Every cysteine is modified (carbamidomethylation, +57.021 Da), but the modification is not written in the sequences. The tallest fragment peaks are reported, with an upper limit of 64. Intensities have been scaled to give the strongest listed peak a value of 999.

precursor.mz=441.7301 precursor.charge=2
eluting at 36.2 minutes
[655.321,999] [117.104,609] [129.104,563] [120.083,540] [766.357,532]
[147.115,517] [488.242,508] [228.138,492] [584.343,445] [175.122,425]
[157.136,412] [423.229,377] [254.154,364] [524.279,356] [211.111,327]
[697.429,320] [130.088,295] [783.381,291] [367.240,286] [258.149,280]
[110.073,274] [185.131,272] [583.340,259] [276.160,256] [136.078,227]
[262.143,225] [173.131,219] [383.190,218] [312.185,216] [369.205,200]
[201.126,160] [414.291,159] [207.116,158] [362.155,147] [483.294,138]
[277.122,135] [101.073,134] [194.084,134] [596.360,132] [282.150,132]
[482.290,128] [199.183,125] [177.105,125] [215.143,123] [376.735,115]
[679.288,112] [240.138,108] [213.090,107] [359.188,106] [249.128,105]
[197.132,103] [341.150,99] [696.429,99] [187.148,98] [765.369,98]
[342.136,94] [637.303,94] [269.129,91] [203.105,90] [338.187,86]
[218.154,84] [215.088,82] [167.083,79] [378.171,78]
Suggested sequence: VQMTFEK, probability 99%
Modifications: none
Formula: C39H63N9O12S
Calculated mass: 881.4317 Da
Precursor error: +15.8 ppm
Bonds covered: 6 of 6
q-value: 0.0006
Observed mass: 881.446 Da
Fragment ions:
- y1, 147.115
- y2, 276.160
- y3, 423.229
- y4, 524.279
- y5, 655.321
- y6, 783.381
- b2, 228.138
- y1-H2O, 129.104
- y1-NH3, 130.088
- y2-H2O, 258.149
- y6-H2O, 765.369
- y6-NH3, 766.357
- y6-H2O²⁺, 383.190
- b2-NH3, 211.111
- internal TFE, 378.171
- immonium Q, 101.073
- immonium F, 120.083
Likely co-fragmented peptide: ALITIGHR, charge 2, m/z 440.78; its peaks: y1 175.122, b2 185.131, y2 312.185, y3 369.205, y4 482.290, y5 583.340, y6 696.429

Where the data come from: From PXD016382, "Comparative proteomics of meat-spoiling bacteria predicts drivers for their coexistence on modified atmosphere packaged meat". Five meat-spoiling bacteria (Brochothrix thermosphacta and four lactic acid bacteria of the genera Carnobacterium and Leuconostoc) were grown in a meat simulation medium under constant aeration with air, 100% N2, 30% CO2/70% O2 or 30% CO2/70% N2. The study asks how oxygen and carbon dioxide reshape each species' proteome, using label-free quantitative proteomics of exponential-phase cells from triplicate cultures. Enzyme used for proteolysis: trypsin. The instrument was Q Exactive HF-X, and the fragmentation method was HCD.